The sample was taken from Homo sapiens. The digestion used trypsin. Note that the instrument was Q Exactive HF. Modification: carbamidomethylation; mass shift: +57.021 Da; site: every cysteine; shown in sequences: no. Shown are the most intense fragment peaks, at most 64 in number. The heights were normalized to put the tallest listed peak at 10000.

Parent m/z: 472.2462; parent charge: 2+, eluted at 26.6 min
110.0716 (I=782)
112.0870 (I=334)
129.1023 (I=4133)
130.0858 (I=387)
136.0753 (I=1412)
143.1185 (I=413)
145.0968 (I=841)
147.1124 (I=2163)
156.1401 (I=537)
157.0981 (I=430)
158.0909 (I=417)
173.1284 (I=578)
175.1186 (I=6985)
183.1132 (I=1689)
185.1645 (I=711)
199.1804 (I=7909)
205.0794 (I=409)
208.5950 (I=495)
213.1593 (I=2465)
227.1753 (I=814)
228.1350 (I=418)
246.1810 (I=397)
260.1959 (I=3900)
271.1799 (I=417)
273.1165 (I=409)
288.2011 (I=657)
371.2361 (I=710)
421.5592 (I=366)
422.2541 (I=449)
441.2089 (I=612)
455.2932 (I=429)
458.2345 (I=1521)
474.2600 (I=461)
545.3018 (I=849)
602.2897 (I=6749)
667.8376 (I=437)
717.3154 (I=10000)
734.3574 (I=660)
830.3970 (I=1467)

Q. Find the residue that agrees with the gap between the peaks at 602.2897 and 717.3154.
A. A residue mass of 115.0269, that of aspartate (D), matches the observed gap of 115.0257.

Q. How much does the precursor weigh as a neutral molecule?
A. The neutral mass is 942.478 Da, from (m/z − 1.00728) × 2.

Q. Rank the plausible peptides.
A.
#1 IIDGSPADR (99%)

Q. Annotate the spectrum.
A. 175.1186: y1 +R, 458.2345: y4 +PAD, 602.2897: y6 +GS, 717.3154: y7 +D, 830.3970: y8 +I, 227.1753: b2 +II, 158.0909: y1-NH3, 273.1165: y2-NH3, 441.2089: y4-NH3, 199.1804: a2, 112.0870: immonium R-NH3

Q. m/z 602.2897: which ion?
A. The m/z 602.2897 peak is y6, meaning the last 6 residues (GSPADR), charge 1+.

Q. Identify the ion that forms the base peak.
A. Peak m/z 717.3154 -> y7: the last 7 residues (DGSPADR), charge 1+.